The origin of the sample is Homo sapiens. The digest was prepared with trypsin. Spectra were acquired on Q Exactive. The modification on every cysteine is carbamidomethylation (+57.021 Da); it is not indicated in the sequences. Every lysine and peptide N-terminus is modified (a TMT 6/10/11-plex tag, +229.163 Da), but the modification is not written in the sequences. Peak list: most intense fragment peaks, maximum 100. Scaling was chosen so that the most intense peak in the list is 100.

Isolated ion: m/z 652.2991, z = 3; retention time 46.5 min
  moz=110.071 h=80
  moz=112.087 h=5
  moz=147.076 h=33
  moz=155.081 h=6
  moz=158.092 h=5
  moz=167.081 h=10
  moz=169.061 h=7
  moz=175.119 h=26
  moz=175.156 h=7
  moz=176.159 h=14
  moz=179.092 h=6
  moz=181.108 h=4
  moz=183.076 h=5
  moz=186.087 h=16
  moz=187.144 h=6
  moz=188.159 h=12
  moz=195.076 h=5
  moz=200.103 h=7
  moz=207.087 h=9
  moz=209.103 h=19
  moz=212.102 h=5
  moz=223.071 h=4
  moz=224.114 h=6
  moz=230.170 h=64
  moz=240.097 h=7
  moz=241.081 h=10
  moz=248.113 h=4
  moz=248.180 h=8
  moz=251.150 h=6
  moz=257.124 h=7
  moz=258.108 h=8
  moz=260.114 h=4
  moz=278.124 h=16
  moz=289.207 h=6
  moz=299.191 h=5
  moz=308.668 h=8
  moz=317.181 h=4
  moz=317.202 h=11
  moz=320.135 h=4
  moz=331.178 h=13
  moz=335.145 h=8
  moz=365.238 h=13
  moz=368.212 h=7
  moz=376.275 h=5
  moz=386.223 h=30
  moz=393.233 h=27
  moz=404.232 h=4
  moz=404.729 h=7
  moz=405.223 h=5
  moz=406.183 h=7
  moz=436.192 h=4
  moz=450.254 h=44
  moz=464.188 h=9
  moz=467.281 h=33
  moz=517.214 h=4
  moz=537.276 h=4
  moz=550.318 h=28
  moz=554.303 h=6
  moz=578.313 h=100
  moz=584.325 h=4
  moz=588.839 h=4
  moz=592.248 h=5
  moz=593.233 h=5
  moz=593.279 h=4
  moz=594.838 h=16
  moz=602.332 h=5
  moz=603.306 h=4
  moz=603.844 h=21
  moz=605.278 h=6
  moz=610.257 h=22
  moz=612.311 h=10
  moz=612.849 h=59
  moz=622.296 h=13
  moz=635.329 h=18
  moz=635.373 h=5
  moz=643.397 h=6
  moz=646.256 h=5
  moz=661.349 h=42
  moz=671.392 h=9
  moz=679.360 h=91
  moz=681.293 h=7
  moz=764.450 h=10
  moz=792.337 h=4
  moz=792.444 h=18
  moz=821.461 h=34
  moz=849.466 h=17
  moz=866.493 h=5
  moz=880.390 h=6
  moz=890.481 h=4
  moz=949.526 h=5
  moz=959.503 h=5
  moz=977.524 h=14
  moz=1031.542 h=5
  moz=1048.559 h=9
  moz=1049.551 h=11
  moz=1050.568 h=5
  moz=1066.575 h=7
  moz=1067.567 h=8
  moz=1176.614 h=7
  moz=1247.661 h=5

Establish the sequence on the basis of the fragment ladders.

A neutral mass of 1953.875 Da follows from the precursor at m/z 652.2991 with charge 3+.

b ladder (N-terminus first), start = proton (1.007):
b1 393.233: +392.226 = Y with the terminal +229.16
b2 450.254: +57.021 = G
b3 578.313: +128.059 = Q
b4 679.360: +101.047 = T
b5 792.444: +113.084 = L/I
b6 849.466: +57.022 = G
b7 977.524: +128.058 = Q
b8 1048.559: +71.035 = A
b9 1176.614: +128.055 = Q
b10 1247.661: +71.047 = A
Last b -> MH+ - H2O (whole peptide): 689.21 = an unassigned stretch

These steps get as far as YGQTLGQAQA[689.21 Da], leaving the gaps open. Any L could be I.

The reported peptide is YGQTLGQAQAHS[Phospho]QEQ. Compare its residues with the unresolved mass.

689.21 Da is HS[Phospho]QEQ, whose residues add up to 689.217.
Whole peptide: calculated 1953.878 Da, measured 1953.875.

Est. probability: 0.99
Matched peaks: 110.07 H immonium, 147.08 y1, 158.09 internal GQ-CO, 181.11 internal AH-CO, 186.09 internal GQ, 200.10 internal QA, 209.10 internal AH, 230.17 cleaved tag, 257.12 internal GQA, 258.11 y2-H2O, 365.24 a1, 393.23 b1, 450.25 b2, 550.32 a3, 578.31 b3, 610.26 y5-H3PO4, 661.35 b4-H2O, 679.36 b4, 681.29 y6-H3PO4, 764.45 a5, 792.44 b5, 849.47 b6, 880.39 y8-H3PO4, 949.53 a7, 977.52 b7, 1031.54 b8-NH3, 1048.56 b8, 1176.61 b9, 1247.66 b10